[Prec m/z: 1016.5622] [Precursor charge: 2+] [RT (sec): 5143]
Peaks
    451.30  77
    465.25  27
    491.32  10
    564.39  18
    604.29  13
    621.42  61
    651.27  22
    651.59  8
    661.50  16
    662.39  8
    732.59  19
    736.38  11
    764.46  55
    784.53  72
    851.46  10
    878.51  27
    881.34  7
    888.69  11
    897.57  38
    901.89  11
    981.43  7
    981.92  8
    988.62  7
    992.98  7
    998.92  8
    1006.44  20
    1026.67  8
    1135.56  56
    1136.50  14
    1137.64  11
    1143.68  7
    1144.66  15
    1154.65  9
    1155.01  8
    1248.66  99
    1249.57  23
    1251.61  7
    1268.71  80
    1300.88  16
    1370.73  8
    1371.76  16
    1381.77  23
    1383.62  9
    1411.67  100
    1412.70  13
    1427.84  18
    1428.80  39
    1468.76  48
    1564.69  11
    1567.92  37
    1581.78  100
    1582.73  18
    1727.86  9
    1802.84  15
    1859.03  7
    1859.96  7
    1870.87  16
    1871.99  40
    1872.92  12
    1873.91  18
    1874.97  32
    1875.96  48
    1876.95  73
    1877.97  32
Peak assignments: 451.30 y1 +K(+304.21); 564.39 y2 +I; 621.42 y3 +G; 784.53 y4 +Y; 897.57 y5 +I; 1026.67 y6 +E; 1154.65 y7 +Q; 1268.71 y8 +N; 1381.77 y9 +I; 1567.92 y10 +W; 465.25 b1 +(+304.21)-C(+57.02); 651.27 b2 +W; 764.46 b3 +I; 878.51 b4 +N; 1006.44 b5 +Q; 1135.56 b6 +E; 1248.66 b7 +I; 1411.67 b8 +Y; 1468.76 b9 +G; 1581.78 b10 +I; 1251.61 y8-NH3; 988.62 b5-H2O; 1564.69 b10-NH3; 736.38 a3; 1136.50 b6 13C; 1249.57 b7 13C; 1412.70 b8 13C; 1582.73 b10 13C
Plausible peptides:
1. (+304.21)-C(+57.02)WINQEIYGIK(+304.21) [secure, 99%]
Molecular formula: C81[13C]14H148N18[15N]4O24S | Theoretical neutral mass: 2031.1109 Da | Matched intensity: 64% | Bonds covered: 10 of 10 | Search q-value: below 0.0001 | Neutral mass: 2031.110 Da

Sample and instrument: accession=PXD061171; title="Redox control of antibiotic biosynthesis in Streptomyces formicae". The material is from Streptomyces formicae. Sample details: material: whole-cell biomass; medium: SFM agar; time: 5 days growth. Protease used: trypsin. MS instrument: Orbitrap Eclipse | fragmentation: CID. Expect fragment mass errors of up to 0.5 m/z.